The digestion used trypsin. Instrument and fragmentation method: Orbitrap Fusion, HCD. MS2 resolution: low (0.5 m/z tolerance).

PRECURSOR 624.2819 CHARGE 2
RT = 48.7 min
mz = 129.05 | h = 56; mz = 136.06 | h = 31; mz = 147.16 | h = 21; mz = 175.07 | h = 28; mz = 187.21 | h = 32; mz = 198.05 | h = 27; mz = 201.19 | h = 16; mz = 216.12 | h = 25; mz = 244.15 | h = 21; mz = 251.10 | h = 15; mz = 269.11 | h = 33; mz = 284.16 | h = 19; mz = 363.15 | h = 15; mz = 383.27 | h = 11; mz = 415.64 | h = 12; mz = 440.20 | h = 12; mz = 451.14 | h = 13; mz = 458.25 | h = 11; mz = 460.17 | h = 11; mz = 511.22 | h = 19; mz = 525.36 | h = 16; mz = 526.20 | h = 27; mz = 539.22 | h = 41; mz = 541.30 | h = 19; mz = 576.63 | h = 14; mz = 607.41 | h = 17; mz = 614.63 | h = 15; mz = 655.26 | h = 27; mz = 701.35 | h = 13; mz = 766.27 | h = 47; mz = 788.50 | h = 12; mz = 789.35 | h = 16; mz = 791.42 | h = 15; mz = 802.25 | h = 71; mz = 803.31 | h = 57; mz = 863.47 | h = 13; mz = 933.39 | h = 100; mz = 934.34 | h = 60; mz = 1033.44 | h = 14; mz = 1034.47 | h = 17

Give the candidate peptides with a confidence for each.
AGSVMFEYGMR
Match probability: 99%

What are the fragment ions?
129.05 (b2) | 136.06 (Y immonium) | 175.07 (y1) | 198.05 (b3-H2O) | 216.12 (b3) | 363.15 (y3) | 526.20 (y4) | 655.26 (y5) | 802.25 (y6) | 933.39 (y7) | 934.34 (y7 isotope)